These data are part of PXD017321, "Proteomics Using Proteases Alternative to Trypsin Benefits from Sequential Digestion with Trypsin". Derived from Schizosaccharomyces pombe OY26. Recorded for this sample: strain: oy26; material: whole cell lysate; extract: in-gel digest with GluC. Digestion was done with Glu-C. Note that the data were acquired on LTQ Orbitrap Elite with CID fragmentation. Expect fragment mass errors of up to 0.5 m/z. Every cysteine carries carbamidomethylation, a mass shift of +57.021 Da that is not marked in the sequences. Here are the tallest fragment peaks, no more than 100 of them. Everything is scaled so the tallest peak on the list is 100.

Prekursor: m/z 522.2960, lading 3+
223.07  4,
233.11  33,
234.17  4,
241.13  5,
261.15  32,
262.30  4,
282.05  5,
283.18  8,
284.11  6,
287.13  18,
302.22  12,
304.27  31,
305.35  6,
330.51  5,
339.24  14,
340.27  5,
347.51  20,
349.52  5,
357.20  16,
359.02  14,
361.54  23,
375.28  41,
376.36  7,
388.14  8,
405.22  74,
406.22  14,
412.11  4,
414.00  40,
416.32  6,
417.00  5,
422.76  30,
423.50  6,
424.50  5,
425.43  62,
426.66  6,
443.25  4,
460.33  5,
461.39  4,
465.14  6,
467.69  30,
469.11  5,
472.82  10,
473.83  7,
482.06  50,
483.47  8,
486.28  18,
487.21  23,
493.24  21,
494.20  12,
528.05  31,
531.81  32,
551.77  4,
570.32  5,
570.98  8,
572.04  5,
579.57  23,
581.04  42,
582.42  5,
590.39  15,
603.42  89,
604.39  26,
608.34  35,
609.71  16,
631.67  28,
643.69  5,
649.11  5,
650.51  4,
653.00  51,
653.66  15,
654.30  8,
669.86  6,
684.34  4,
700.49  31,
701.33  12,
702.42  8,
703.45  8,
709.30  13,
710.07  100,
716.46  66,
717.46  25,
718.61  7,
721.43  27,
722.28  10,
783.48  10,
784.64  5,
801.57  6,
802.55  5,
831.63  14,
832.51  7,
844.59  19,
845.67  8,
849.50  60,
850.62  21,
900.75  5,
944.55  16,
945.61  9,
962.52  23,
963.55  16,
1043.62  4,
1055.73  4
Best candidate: FISYPIQLVVTRE [near certain, 99%]
Modified residues: none; Formula: C74H117N17O20; Theoretical neutral mass: 1563.8661 Da; Share of listed intensity explained: 63%; Cleavages seen: 9 of 12; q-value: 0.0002; From protein: Heat shock protein 90 homolog (swo1, P41887); Location: 201-213; Taxon: Schizosaccharomyces pombe; Neutral mass: 1563.866 Da; Order not fixed by the main ion series: F1-I2, R12-E13
Fragment ions:
233.11 → a2
261.15 → b2
287.13 → y2-NH3
302.22 → y5^2+
304.27 → y2
359.02 → y6^2+
361.54 → b6^2+
405.22 → y3
406.22 → y3 13C
422.76 → y7^2+
425.43 → b7^2+
472.82 → b8-H2O^2+
482.06 → b8^2+
486.28 → y4-H2O
493.24 → b4-H2O
528.05 → y9^2+
581.04 → b10^2+
590.39 → b5-H2O
603.42 → y5
604.39 → y5 13C
608.34 → b5
609.71 → y10^2+
631.67 → b11^2+
653.00 → y11^2+
700.49 → b12-H2O^2+ or y12-H2O^2+
703.45 → b6-H2O
709.30 → y12^2+ or b12^2+
716.46 → y6
717.46 → y6 13C
721.43 → b6
722.28 → b6 13C
844.59 → y7
845.67 → y7 13C
849.50 → b7
850.62 → b7 13C
944.55 → b8-H2O
945.61 → b8-H2O 13C
962.52 → b8
963.55 → b8 13C
1043.62 → b9-H2O